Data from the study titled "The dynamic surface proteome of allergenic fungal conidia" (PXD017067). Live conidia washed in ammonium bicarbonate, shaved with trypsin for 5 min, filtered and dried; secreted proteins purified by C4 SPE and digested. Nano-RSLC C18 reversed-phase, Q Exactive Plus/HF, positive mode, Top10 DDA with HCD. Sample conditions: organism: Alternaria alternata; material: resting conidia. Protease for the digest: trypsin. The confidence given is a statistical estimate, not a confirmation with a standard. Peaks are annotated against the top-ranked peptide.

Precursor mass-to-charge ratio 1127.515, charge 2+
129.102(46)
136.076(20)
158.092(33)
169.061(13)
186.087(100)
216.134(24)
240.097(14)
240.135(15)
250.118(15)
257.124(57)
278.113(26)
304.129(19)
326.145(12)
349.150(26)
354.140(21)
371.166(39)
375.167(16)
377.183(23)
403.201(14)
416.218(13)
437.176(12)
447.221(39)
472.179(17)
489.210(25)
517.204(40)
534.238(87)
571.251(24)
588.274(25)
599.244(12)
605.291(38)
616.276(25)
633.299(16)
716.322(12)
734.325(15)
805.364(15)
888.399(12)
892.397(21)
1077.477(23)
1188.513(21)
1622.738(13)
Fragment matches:
136.08 imm. Y
158.09 a2+
169.06 b2-NH3+
186.09 b2+
216.13 SK internal
240.10 b3-NH3+
250.12 NY-CO internal
257.12 b3+
278.11 NY internal
349.15 ANY internal
354.14 b4-NH3+
371.17 b4+
377.18 NYV internal
447.22 y4+
517.20 b5-NH3+
534.24 b5+
588.27 y6-NH3+
605.29 y6+
616.28 b6-NH3+
633.30 b6+
716.32 y7-H2O+
734.33 y7+
805.36 y8+
892.40 y9+
1077.48 y11+
1188.51 y12-NH3+
Peptide call: NAANYVSETVQGQSAEASKEGN
Est. probability: 99%
PTMs: none
Elemental formula: C91H144N28O39
Monoisotopic mass: 2253.0145 Da
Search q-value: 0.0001
Termini: one end was not made by the enzyme
Stretches of unproven order: N1-A2, S7-Q11, G12-Q13, A17-S18, K19-N22